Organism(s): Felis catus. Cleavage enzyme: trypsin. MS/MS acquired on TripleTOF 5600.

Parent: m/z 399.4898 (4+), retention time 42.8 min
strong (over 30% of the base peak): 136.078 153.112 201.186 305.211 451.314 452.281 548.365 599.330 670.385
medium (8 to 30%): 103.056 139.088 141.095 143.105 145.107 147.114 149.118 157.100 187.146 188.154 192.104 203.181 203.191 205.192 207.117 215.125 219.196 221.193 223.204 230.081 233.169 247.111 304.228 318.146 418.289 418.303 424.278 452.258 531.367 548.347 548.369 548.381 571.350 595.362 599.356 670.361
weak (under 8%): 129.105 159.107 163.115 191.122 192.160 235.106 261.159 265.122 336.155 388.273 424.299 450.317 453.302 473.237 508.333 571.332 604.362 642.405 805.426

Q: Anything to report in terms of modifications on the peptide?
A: Yes (an iTRAQ 8-plex tag on the N-terminus and an iTRAQ 8-plex tag on K8).

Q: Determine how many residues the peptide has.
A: It contains 8 residues.

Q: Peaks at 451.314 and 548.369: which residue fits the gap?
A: The distance between the peaks is 97.055, which fits the residue mass of proline (P), 97.053.

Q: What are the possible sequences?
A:
* (+304.21)-FFAYTLPK(+304.21) 95%

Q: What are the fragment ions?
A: 136.078 (immonium Y) | 305.211 (tag ion) | 318.146 (AYT-H2O internal) | 336.155 (AYT internal) | 424.278 (a1+) | 451.314 (y1+) | 452.281 (b1+) | 548.369 (y2+) | 571.350 (a2+) | 599.356 (b2+) | 670.385 (b3+)

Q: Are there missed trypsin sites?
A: Missed cleavages: none.

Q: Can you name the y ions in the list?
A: y1 and y2.

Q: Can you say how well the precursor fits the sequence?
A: The error is -5.0 ppm relative to the theoretical m/z of 399.4918.